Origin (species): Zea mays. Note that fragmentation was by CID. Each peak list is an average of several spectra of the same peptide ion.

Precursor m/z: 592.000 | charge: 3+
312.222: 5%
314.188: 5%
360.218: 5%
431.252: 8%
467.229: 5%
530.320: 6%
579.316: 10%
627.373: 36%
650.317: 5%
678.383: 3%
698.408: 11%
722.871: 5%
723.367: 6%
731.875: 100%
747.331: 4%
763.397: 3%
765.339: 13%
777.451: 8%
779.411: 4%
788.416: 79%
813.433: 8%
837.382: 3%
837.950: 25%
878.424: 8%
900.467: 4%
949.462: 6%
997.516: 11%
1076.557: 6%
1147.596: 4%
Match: VVIPRPDPSDAPVAGVGK
Confidence: very strong, 99%
Modifications: none; Theoretical neutral mass: 1772.9785 Da; Bonds covered: 11 of 17
Assigned peaks: 731.875 (y15^2+); 788.416 (y16^2+); 627.373 (y7); 837.950 (y17^2+); 698.408 (y8); 997.516 (y11); 813.433 (y9); 431.252 (y5); 777.451 (b7); 1076.557 (b10); 530.320 (y6); 723.367 (y15-NH3^2+); 360.218 (y4); 314.188 (y7^2+); 722.871 (y15-H2O^2+); 650.317 (internal PRPDPS); 312.222 (b3); 779.411 (y16-H2O^2+); 1147.596 (b11); 900.467 (y10)